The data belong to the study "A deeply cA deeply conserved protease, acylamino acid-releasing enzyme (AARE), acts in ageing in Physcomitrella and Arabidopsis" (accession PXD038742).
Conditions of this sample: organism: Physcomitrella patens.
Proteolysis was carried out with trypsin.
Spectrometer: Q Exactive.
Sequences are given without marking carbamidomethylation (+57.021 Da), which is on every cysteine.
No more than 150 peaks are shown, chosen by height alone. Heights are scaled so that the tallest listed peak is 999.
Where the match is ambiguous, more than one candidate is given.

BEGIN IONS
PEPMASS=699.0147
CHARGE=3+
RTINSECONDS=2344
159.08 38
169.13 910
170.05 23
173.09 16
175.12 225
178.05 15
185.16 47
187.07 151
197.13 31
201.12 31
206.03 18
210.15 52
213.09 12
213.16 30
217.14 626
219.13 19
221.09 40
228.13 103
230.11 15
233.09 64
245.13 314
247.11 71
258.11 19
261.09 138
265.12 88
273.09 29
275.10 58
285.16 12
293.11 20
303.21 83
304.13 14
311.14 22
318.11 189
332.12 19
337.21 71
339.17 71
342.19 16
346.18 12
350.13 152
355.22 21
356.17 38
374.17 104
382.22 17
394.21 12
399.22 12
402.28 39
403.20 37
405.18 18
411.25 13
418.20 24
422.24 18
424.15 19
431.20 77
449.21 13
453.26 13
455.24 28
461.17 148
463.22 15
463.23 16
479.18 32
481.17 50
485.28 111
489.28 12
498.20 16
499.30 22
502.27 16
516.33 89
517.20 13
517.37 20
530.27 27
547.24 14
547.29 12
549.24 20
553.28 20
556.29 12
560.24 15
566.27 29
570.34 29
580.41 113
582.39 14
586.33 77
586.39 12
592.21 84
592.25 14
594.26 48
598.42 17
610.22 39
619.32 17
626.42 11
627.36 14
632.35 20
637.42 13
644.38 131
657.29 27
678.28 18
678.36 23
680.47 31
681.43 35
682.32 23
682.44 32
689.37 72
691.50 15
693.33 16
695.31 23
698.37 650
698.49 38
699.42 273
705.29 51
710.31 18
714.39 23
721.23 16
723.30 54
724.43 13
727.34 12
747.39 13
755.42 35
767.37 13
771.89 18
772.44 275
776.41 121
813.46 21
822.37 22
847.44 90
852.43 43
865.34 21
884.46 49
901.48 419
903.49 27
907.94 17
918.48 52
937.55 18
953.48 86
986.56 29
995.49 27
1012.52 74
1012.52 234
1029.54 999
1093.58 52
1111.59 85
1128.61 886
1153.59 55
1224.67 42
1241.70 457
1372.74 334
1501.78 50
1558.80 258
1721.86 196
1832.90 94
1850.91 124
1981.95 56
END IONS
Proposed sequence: LMEYGEMLVQEQQNVKR (prob. 99%)
Theoretical neutral mass: 2094.0238 Da
Intensity explained: 60%
Cleavages seen: 16 of 16
Measured neutral mass: 2094.022 Da
Fragment assignments:
175.12 → y1
185.16 → int(LV-CO)
187.07 → int(GE)
213.16 → int(LV)
217.14 → a2
221.09 → int(YG)
230.11 → int(QE-CO)
233.09 → int(ME-CO)
245.13 → b2
258.11 → int(QE)
261.09 → int(ME)
265.12 → int(EY-CO)
275.10 → int(EY-H2O)
293.11 → int(EY)
303.21 → y2
318.11 → int(GEM)
332.12 → int(EYG-H2O)
346.18 → a3
350.13 → int(EYG)
374.17 → b3
402.28 → y3
424.15 → int(MEY)
431.20 → int(GEML)
479.18 → int(EYGE)
481.17 → int(MEYG)
499.30 → y4-NH3
516.33 → y4
556.29 → y9-NH3++
566.27 → a5
594.26 → b5
627.36 → y5-NH3
644.38 → y5
678.36 → y11-NH3++
695.31 → a6
705.29 → b6-H2O
723.30 → b6
755.42 → y6-NH3
772.44 → y6
852.43 → y14-H2O++
884.46 → y7-NH3
901.48 → y7
1012.52 → y8-NH3
1029.54 → y8
1111.59 → y9-NH3
1128.61 → y9
1224.67 → y10-NH3
1241.70 → y10
1372.74 → y11
1501.78 → y12
1558.80 → y13
1721.86 → y14
1832.90 → y15-H2O
1850.91 → y15
1981.95 → y16